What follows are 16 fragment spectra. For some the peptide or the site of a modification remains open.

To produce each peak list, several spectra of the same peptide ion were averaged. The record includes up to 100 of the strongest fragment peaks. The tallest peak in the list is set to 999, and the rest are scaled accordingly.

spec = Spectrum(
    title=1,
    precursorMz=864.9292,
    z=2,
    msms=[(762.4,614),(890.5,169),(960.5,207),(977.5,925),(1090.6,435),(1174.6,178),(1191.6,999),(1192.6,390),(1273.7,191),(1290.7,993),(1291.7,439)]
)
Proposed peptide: TSHIVTLSQGNDTNNK
Certainty: fairly confident, 90%
Modified residues: none | Explained intensity: 100%
Peaks accounted for:
- y7+, 762.4
- y8+, 890.5
- y9-NH3+, 960.5
- y9+, 977.5
- y10+, 1090.6
- y11-NH3+, 1174.6
- y11+, 1191.6
- y11+ M+1, 1192.6
- y12-NH3+, 1273.7
- y12+, 1290.7
- y12+ M+1, 1291.7

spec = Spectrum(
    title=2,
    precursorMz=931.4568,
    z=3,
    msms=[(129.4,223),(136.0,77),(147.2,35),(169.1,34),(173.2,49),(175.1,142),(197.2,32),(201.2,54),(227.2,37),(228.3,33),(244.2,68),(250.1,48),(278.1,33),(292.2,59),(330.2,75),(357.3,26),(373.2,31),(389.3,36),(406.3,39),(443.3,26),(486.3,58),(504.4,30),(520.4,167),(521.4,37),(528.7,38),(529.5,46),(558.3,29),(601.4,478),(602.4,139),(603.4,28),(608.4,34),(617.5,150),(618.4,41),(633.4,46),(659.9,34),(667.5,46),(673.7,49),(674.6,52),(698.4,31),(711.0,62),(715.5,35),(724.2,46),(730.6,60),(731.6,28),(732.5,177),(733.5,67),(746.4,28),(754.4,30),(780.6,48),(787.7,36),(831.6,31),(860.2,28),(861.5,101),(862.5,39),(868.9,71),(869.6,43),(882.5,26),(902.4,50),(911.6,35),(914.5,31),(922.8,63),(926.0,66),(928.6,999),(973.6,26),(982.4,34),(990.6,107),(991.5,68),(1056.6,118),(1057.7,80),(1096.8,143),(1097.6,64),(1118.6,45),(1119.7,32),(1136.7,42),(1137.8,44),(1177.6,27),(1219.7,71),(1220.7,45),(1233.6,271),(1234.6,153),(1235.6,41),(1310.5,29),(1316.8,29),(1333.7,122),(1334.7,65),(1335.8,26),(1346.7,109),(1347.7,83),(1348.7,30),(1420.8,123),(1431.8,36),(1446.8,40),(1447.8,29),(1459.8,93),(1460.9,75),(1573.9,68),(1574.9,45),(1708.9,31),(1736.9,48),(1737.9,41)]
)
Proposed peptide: SRLEDPYEQDIINYKPVPDMVDR
Certainty: confident, 99%
Modified residues: none | Explained intensity: 66%
Peaks accounted for:
- y1+, 175.1
- b2-NH3+, 227.2
- b2+, 244.2
- b3+, 357.3
- y3+, 389.3
- b4+, 486.3
- y4+, 520.4
- y4+ M+1, 521.4
- b5+, 601.4
- b5+ M+1, 602.4
- b10++, 617.5
- y11++, 667.5
- b6+, 698.4
- y12++, 724.2
- b12++, 730.6
- y6+, 732.5
- y6+ M+1, 733.5
- y13++, 780.6
- y7+, 831.6
- b7+, 861.5
- b7+ M+1, 862.5
- y8+, 928.6
- b8+, 990.6
- b8+ M+1, 991.5
- y9+, 1056.6
- y9+ M+1, 1057.7
- y18++, 1096.8
- b9+, 1118.6
- b9+ M+1, 1119.7
- y10+, 1219.7
- y10+ M+1, 1220.7
- b10+, 1233.6
- b10+ M+1, 1234.6
- y11+, 1333.7
- y11+ M+1, 1334.7
- b11+, 1346.7
- b11+ M+1, 1347.7
- y12+, 1446.8
- y12+ M+1, 1447.8
- b12+, 1459.8
- b12+ M+1, 1460.9
- b13+, 1573.9
- b13+ M+1, 1574.9
- b14+, 1736.9
- b14+ M+1, 1737.9

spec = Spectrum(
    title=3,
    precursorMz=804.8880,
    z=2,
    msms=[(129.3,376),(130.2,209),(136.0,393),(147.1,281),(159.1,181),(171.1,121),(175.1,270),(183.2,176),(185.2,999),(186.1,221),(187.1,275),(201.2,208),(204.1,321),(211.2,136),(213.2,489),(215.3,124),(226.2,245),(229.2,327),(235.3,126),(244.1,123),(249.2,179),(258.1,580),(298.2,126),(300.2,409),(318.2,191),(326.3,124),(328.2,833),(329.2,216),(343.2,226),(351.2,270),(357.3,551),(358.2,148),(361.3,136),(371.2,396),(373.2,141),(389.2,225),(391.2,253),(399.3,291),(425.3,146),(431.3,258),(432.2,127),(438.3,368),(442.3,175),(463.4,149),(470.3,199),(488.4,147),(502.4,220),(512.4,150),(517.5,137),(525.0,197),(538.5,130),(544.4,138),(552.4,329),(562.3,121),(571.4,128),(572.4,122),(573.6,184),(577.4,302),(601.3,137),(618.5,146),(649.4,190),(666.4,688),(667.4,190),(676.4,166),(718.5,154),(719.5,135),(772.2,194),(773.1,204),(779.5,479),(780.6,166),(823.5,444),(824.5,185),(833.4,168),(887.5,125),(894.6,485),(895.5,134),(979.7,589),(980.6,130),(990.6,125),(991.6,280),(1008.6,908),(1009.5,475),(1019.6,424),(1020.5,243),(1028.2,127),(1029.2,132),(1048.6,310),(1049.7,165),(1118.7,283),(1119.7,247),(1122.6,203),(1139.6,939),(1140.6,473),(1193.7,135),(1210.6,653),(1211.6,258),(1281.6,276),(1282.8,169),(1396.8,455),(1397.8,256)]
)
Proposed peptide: VLDAAMNDINNSFGK
Certainty: confident, 99%
Modified residues: none | Explained intensity: 45%
Peaks accounted for:
- y1+, 147.1
- a2+, 185.2
- y2-NH3+, 187.1
- y2+, 204.1
- b2+, 213.2
- a3+, 300.2
- b3+, 328.2
- y3+, 351.2
- b4+, 399.3
- y4+, 438.3
- a5+, 442.3
- b5+, 470.3
- y5+, 552.4
- b6+, 601.3
- y6+, 666.4
- y6+ M+1, 667.4
- y7+, 779.5
- y7+ M+1, 780.6
- y8+, 894.6
- y8+ M+1, 895.5
- y9+, 1008.6
- y9+ M+1, 1009.5
- y10+, 1139.6
- y10+ M+1, 1140.6
- y11+, 1210.6
- y11+ M+1, 1211.6
- y12+, 1281.6
- y12+ M+1, 1282.8
- y13+, 1396.8
- y13+ M+1, 1397.8

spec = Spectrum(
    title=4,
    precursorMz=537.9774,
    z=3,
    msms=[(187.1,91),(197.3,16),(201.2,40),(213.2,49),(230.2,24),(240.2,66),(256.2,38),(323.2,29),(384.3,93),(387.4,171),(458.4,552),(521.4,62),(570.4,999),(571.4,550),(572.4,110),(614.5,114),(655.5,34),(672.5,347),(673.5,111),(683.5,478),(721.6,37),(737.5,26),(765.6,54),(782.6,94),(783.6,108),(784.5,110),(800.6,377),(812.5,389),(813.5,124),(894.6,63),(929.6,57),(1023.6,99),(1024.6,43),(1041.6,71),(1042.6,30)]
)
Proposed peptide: RVQADIEQTLALVR
Certainty: confident, 99%
Modified residues: none | Explained intensity: 87%
Peaks accounted for:
- b3+, 384.3
- y3+, 387.4
- y4+, 458.4
- b9++, 521.4
- b5+, 570.4
- y5+, 571.4
- y5+ M+1, 572.4
- y6+, 672.5
- y6+ M+1, 673.5
- b6+, 683.5
- y7-H2O+, 782.6
- y7-NH3+, 783.6
- a7+, 784.5
- y7+, 800.6
- b7+, 812.5
- b7+ M+1, 813.5
- y8+, 929.6
- b9-H2O+, 1023.6
- b9+, 1041.6

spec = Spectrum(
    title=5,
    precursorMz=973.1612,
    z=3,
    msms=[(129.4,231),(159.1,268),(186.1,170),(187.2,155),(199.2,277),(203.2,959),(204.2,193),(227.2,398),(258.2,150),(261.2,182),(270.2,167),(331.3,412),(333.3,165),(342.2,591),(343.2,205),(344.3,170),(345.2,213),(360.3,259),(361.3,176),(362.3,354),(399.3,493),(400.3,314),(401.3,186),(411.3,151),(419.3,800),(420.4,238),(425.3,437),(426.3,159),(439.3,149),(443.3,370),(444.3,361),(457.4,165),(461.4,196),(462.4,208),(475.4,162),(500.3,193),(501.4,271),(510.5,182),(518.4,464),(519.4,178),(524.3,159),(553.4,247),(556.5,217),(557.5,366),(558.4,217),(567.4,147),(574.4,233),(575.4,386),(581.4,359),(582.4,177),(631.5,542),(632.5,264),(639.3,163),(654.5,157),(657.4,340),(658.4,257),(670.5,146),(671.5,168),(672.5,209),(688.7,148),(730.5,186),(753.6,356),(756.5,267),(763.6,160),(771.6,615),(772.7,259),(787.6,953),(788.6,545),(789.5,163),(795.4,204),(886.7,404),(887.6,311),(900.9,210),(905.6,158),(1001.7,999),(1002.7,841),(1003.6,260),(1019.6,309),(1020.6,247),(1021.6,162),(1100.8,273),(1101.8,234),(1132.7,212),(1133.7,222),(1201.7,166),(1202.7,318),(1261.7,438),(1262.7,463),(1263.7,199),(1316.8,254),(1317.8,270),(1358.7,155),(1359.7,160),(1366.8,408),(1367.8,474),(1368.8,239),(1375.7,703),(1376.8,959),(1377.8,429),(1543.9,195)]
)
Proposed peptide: TGWVHPNLNLENPEDTVDVGVLVGSQK
Certainty: confident, 99%
Modified residues: none | Explained intensity: 36%
Peaks accounted for:
- y2-NH3+, 258.2
- b3+, 345.2
- y3+, 362.3
- y4+, 419.3
- y4+ M+1, 420.4
- y5-H2O+, 500.3
- b9++, 510.5
- y5+, 518.4
- y5+ M+1, 519.4
- a5+, 553.4
- b5+, 581.4
- b5+ M+1, 582.4
- y6+, 631.5
- y6+ M+1, 632.5
- b12++, 688.7
- y7+, 730.5
- y8+, 787.6
- y8+ M+1, 788.6
- y9+, 886.7
- b8+, 905.6
- y10+, 1001.7
- b9+, 1019.6
- b9+ M+1, 1020.6
- y11+, 1100.8
- y11+ M+1, 1101.8
- b10+, 1132.7
- y12+, 1201.7
- b11+, 1261.7
- y13+, 1316.8
- b12-NH3+, 1358.7
- b12-NH3+ M+1, 1359.7
- b12+, 1375.7

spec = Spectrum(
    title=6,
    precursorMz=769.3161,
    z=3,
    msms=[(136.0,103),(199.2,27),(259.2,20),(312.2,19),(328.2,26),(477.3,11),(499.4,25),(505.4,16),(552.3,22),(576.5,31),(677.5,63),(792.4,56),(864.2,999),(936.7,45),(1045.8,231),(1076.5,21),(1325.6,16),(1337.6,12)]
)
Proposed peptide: SEEAYPYLMEEGDC(cam)DDRAR
Certainty: fairly confident, 90%
Modified residues: carbamidomethylation on C14 | Explained intensity: 92%
Peaks accounted for:
- immonium Y, 136.0
- b2-H2O+, 199.2
- y4++, 259.2
- b3-H2O+, 328.2
- y4-H2O+, 499.4
- a5+, 552.3
- y14+++, 576.5
- y6+, 792.4
- y14++, 864.2
- y15-H2O++, 936.7
- y17++, 1045.8
- y9-NH3+, 1076.5

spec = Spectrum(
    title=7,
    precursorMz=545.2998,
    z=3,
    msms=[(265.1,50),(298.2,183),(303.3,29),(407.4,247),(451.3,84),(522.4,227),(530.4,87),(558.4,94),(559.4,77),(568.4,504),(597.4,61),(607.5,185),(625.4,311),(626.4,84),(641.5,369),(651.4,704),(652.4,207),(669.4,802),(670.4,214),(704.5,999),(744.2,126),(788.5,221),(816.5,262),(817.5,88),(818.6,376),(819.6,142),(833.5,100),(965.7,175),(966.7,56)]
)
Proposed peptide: RGAPWTFNPSLFLK
Certainty: confident, 99%
Modified residues: none | Explained intensity: 73%
Peaks accounted for:
- y3+, 407.4
- b5+, 568.4
- y5+, 607.5
- a6+, 641.5
- b6-H2O+, 651.4
- b6+, 669.4
- b6+ M+1, 670.4
- y6+, 704.5
- b7+, 816.5
- b7+ M+1, 817.5
- y7+, 818.6
- y7+ M+1, 819.6
- y8+, 965.7
- y8+ M+1, 966.7

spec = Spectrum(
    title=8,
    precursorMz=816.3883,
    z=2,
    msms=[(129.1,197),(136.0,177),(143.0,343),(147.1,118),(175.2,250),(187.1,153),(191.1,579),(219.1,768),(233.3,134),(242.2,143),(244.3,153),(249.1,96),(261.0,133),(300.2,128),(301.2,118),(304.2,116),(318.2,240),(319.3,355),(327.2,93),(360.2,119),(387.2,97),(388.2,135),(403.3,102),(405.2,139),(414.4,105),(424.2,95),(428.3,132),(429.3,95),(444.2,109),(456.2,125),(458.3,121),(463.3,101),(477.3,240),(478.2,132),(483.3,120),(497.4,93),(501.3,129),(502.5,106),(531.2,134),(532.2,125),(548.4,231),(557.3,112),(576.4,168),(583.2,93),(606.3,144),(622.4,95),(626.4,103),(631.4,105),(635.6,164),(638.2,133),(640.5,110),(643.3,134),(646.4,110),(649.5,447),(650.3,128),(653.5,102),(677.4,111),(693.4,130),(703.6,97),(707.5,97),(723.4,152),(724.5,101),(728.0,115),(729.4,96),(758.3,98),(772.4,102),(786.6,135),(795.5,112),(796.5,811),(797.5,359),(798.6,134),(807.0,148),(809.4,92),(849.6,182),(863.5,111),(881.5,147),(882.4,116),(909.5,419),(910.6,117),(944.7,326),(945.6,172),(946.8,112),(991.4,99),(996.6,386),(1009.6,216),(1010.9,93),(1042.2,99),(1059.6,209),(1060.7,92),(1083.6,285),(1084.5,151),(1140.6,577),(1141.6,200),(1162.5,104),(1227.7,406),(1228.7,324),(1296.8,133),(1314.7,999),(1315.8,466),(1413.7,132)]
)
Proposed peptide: SMVSSGSSIFTAGTGSR
Certainty: confident, 99%
Modified residues: none | Explained intensity: 50%
Peaks accounted for:
- y1+, 175.2
- a2+, 191.1
- b2+, 219.1
- b3-H2O+, 300.2
- b3+, 318.2
- y3+, 319.3
- b4-H2O+, 387.2
- b4+, 405.2
- y5+, 477.3
- y6+, 548.4
- y7-H2O+, 631.4
- y7+, 649.5
- y7+ M+1, 650.3
- y15++, 707.5
- b8+, 723.4
- y8+, 796.5
- y8+ M+1, 797.5
- y9+, 909.5
- y9+ M+1, 910.6
- y10+, 996.6
- y11+, 1083.6
- y12+, 1140.6
- y12+ M+1, 1141.6
- y13+, 1227.7
- y13+ M+1, 1228.7
- y14+, 1314.7
- y14+ M+1, 1315.8
- y15+, 1413.7

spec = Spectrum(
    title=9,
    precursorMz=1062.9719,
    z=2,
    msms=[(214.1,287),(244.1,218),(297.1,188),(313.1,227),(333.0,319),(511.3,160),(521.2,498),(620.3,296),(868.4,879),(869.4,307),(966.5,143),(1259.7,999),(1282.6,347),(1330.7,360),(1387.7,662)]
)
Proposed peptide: TC(cam)AEM(ox)EGAYIDYLAAQFR
Certainty: fairly confident, 90%
Modified residues: carbamidomethylation on C2 and oxidation on M5 | Explained intensity: 74%
Peaks accounted for:
- b2-H2O+, 244.1
- b3+, 333.0
- y4+, 521.2
- y7+, 868.4
- y7+ M+1, 869.4
- y8-NH3+, 966.5
- y10+, 1259.7
- y11+, 1330.7
- y12+, 1387.7

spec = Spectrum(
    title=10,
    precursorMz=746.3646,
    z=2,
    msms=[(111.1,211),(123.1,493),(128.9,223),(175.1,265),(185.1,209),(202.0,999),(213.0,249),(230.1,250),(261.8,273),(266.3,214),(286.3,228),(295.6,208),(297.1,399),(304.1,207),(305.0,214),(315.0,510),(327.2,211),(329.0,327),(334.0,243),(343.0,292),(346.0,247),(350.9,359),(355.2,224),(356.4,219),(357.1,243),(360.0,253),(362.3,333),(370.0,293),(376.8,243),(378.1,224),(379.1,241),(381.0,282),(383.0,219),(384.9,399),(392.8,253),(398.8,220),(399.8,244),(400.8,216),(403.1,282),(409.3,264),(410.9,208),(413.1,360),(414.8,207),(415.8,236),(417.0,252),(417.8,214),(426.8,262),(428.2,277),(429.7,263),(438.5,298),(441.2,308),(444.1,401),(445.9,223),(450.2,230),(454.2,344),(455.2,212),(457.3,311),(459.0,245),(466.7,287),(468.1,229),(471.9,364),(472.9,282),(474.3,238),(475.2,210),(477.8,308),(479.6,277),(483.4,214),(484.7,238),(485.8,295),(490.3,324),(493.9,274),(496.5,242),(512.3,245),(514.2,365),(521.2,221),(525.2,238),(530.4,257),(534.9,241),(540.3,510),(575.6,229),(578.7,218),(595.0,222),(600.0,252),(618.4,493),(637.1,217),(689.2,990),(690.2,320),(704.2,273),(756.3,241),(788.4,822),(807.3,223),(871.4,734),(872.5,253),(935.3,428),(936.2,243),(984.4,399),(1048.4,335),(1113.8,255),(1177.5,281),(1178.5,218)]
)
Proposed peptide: SNIELM(ox)VATNGGNR
Certainty: confident, 99%
Modified residues: oxidation on M6 | Explained intensity: 26%
Peaks accounted for:
- y1+, 175.1
- b2-NH3+, 185.1
- b2+, 202.0
- b3-H2O+, 297.1
- b3+, 315.0
- y3+, 346.0
- y4+, 403.1
- b4+, 444.1
- b5-NH3+, 540.3
- y7+, 689.2
- y7+ M+1, 690.2
- b6+, 704.2
- y8+, 788.4
- y9+, 935.3
- y9+ M+1, 936.2
- y10+, 1048.4
- y11+, 1177.5
- y11+ M+1, 1178.5

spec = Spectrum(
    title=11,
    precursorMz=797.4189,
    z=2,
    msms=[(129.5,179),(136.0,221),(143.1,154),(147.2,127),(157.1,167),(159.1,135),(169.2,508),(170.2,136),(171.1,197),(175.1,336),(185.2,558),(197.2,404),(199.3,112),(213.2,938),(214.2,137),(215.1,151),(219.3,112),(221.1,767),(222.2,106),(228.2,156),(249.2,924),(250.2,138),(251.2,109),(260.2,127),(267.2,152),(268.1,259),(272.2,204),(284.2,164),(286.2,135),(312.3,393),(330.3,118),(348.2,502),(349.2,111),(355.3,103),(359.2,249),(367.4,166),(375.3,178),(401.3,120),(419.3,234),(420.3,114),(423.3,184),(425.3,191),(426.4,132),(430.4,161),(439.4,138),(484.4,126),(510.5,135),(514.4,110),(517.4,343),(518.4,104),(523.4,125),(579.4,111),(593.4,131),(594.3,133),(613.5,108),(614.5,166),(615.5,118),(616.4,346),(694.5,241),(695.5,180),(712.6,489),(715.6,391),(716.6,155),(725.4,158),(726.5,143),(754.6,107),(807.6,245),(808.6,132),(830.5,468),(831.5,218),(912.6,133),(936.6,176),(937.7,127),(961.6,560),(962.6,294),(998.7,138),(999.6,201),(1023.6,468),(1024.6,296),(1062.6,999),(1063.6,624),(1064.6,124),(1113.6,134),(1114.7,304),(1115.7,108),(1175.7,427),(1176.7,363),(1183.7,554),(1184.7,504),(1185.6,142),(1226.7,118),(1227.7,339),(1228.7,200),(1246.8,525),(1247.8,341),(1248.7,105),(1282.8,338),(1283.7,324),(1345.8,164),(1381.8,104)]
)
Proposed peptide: TFVALTMDVVSASPR
Certainty: confident, 99%
Modified residues: none | Explained intensity: 40%
Peaks accounted for:
- y1+, 175.1
- a2+, 221.1
- b2+, 249.2
- y2+, 272.2
- b3-H2O+, 330.3
- b3+, 348.2
- y3+, 359.2
- b4-H2O+, 401.3
- b4+, 419.3
- y4+, 430.4
- b5-H2O+, 514.4
- y5+, 517.4
- y5+ M+1, 518.4
- y6+, 616.4
- y7+, 715.6
- y7+ M+1, 716.6
- y8+, 830.5
- y8+ M+1, 831.5
- y9+, 961.6
- y9+ M+1, 962.6
- y10+, 1062.6
- y10+ M+1, 1063.6
- y11+, 1175.7
- y11+ M+1, 1176.7
- y12+, 1246.8
- y12+ M+1, 1247.8
- y13+, 1345.8

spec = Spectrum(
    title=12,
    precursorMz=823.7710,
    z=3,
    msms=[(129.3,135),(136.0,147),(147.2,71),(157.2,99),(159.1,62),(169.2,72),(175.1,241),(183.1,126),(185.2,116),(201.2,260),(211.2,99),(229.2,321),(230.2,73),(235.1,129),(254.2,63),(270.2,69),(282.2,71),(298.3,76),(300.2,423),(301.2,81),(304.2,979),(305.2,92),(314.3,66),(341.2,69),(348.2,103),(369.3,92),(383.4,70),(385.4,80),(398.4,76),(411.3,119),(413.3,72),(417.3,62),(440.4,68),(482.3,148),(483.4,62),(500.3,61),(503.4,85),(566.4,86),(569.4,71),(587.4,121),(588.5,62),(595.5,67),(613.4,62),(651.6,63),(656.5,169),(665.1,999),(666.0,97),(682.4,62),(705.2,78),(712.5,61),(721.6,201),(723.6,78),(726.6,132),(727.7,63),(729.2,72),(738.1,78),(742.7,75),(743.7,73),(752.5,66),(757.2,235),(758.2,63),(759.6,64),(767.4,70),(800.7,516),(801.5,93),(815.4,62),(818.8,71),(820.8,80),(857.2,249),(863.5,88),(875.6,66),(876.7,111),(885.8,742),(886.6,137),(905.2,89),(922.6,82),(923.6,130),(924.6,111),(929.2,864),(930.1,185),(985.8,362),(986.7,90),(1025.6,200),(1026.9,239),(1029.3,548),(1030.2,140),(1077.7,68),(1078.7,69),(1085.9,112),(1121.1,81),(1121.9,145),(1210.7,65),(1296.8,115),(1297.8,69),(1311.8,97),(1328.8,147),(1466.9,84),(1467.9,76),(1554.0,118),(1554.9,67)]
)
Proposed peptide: VEALSLSGLSAIPPEYVRPADER
Certainty: confident, 99%
Modified residues: none | Explained intensity: 59%
Peaks accounted for:
- immonium Y, 136.0
- y1-H2O+, 157.2
- y1+, 175.1
- a2+, 201.2
- b2-H2O+, 211.2
- b2+, 229.2
- b3-H2O+, 282.2
- b3+, 300.2
- y2+, 304.2
- b4+, 413.3
- b5-H2O+, 482.3
- b5-H2O+ M+1, 483.4
- b5+, 500.3
- y8++, 503.4
- y5-H2O+, 569.4
- y5+, 587.4
- y5+ M+1, 588.5
- b6-H2O+, 595.5
- b6+, 613.4
- y11++, 665.1
- b7-H2O+, 682.4
- y12-H2O++, 712.5
- y12++, 721.6
- y13++, 757.2
- y14++, 800.7
- y15++, 857.2
- y16-H2O++, 876.7
- y16++, 885.8
- y17++, 929.2
- y18++, 985.8
- y19++, 1029.3
- y20++, 1085.9
- y21++, 1121.1
- y11+, 1328.8

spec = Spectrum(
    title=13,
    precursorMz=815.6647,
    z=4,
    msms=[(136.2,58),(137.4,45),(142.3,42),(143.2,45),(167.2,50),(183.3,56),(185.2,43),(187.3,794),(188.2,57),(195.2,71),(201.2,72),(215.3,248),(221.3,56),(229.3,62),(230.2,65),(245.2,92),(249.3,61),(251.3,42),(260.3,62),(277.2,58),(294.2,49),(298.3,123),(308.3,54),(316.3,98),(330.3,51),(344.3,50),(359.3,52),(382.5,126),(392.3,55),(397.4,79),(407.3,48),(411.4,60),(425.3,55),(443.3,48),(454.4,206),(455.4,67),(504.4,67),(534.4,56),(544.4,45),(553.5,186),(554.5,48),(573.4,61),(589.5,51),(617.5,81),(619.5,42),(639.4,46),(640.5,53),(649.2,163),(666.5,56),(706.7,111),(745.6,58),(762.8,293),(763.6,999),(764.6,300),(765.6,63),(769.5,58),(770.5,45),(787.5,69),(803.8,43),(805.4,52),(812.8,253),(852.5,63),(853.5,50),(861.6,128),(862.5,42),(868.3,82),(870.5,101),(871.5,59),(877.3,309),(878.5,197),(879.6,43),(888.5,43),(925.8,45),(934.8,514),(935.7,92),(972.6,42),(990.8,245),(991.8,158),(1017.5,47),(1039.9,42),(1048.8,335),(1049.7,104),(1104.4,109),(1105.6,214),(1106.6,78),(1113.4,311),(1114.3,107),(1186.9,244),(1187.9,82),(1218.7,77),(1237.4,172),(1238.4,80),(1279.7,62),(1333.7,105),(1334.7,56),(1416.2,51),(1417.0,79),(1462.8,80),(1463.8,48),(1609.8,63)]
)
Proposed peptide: TLTIDNETFEDLDEVIDRYVDPLVGHLK
Certainty: confident, 99%
Modified residues: none | Explained intensity: 58%
Peaks accounted for:
- immonium Y, 136.2
- a2+, 187.3
- b2+, 215.3
- y2+, 260.3
- b3-H2O+, 298.3
- b3+, 316.3
- y7++, 382.5
- y3+, 397.4
- b4-H2O+, 411.4
- y4+, 454.4
- y4+ M+1, 455.4
- b5+, 544.4
- y5+, 553.5
- y5+ M+1, 554.5
- y11++, 649.2
- y6+, 666.5
- y12++, 706.7
- y7-H2O+, 745.6
- y7+, 763.6
- y7+ M+1, 764.6
- b7-H2O+, 769.5
- b7+, 787.5
- y14++, 812.8
- y8-NH3+, 861.6
- y8-NH3+ M+1, 862.5
- b8-H2O+, 870.5
- y15++, 877.3
- b8+, 888.5
- y16++, 934.8
- y18++, 1048.8
- y19-H2O++, 1104.4
- y19++, 1113.4
- y20++, 1186.9
- y21++, 1237.4
- b11+, 1279.7

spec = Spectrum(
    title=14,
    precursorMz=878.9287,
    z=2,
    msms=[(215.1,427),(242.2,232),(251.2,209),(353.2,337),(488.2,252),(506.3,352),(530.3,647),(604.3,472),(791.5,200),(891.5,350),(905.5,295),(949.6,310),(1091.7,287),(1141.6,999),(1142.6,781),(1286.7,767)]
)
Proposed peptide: SGDVLHGSLTWVDDAGK
Certainty: tentative, 60%
Peaks accounted for:
- b3-H2O+, 242.2
- y5-NH3+, 488.2
- y6+, 604.3
- y8+, 891.5
- b10-H2O+, 949.6
- y10+, 1091.7

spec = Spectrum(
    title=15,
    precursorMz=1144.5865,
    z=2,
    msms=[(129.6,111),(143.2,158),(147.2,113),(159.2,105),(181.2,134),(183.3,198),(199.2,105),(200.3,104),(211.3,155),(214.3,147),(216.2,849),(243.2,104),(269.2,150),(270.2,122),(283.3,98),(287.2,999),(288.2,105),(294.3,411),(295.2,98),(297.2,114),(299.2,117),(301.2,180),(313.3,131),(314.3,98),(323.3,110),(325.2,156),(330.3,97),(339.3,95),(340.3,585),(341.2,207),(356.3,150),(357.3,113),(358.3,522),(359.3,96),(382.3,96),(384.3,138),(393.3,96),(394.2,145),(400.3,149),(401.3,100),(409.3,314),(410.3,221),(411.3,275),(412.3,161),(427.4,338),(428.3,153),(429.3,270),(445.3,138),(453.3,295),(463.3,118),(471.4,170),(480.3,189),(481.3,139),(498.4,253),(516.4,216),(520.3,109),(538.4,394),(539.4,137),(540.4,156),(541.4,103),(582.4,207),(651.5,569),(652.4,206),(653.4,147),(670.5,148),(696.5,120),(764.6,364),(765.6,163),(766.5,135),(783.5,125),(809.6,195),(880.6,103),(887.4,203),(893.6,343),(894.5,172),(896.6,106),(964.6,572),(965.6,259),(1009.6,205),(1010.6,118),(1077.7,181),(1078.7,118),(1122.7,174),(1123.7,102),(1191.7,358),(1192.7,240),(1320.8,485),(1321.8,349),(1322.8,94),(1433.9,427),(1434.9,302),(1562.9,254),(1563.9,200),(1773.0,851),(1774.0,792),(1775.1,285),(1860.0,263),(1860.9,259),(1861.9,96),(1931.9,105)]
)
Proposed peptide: SQAAASPLEIENLAEIIEDFK
Certainty: confident, 99%
Modified residues: none | Explained intensity: 61%
Peaks accounted for:
- y1+, 147.2
- b2-NH3+, 199.2
- b2+, 216.2
- b3-H2O+, 269.2
- b3+, 287.2
- y2+, 294.3
- a4+, 330.3
- b4-H2O+, 340.3
- b4+, 358.3
- b4+ M+1, 359.3
- y3+, 409.3
- b5-H2O+, 411.3
- b5+, 429.3
- b6-H2O+, 498.4
- b6+, 516.4
- y4-H2O+, 520.3
- y4+, 538.4
- y4+ M+1, 539.4
- y5+, 651.5
- y5+ M+1, 652.4
- y6+, 764.6
- y6+ M+1, 765.6
- y7+, 893.6
- y7+ M+1, 894.5
- y8+, 964.6
- y8+ M+1, 965.6
- y9+, 1077.7
- y9+ M+1, 1078.7
- y10+, 1191.7
- y10+ M+1, 1192.7
- y11+, 1320.8
- y11+ M+1, 1321.8
- y12+, 1433.9
- y12+ M+1, 1434.9
- y13+, 1562.9
- y13+ M+1, 1563.9
- y15+, 1773.0
- y15+ M+1, 1774.0
- y16+, 1860.0
- y16+ M+1, 1860.9

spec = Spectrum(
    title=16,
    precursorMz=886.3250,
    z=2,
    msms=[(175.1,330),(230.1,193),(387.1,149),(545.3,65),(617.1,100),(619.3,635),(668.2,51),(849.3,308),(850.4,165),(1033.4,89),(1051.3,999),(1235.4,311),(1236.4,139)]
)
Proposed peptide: SDNDSW(ox)SDDDWSGGGR
Certainty: fairly confident, 90%
Modified residues: oxidation on W6 | Explained intensity: 71%
Peaks accounted for:
- y1+ or a2+, 175.1
- y6+, 619.3
- y8+, 849.3
- y8+ M+1, 850.4
- y10-H2O+, 1033.4
- y10+, 1051.3

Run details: The origin of the sample is Zea mays. Note that fragmentation was by HCD. MS2 resolution: low (0.5 m/z tolerance).